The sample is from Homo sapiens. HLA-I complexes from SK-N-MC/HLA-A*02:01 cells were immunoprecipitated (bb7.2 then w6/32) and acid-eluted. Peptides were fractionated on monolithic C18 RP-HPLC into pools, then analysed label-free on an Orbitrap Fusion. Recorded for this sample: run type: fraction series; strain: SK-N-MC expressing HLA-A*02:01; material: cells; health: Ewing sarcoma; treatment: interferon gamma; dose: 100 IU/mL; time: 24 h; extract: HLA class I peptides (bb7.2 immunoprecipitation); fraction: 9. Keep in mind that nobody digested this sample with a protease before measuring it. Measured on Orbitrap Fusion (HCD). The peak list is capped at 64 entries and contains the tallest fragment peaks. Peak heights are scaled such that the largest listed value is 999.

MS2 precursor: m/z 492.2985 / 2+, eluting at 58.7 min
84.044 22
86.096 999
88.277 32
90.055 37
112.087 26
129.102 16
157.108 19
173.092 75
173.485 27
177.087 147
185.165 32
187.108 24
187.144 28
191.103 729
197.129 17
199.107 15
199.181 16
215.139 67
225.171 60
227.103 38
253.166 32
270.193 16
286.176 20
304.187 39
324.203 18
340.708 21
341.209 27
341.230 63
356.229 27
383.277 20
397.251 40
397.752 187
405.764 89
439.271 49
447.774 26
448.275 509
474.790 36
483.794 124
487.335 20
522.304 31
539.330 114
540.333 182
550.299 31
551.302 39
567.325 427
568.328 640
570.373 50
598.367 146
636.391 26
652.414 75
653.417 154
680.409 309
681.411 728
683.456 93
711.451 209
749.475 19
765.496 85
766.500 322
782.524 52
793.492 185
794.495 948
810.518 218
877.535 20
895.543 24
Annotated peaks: y1 = 90.055 | y2 = 191.103 | y3 = 304.187 | b2 = 270.193 | b3 = 341.230 | b5 = 567.325 | b6 = 680.409 | b6^2+ = 340.708 | b7 = 793.492 | b7^2+ = 397.251 | b8^2+ = 447.774 | y2-H2O = 173.092 | y3-H2O = 286.176 | b2-NH3 = 253.166 | b3-NH3 = 324.203 | b5-NH3 = 550.299 | a5 = 539.330 | a6 = 652.414 | a7 = 765.496 | imm E-H2O = 84.044 | imm L/I = 86.096 | imm R-NH3 = 112.087
Possible peptides: {"RLAPEIITA": 0.99}
Mods: none; Precursor error: +1.3 ppm; Protein's organism: Homo sapiens; Precursor neutral mass: 982.582 Da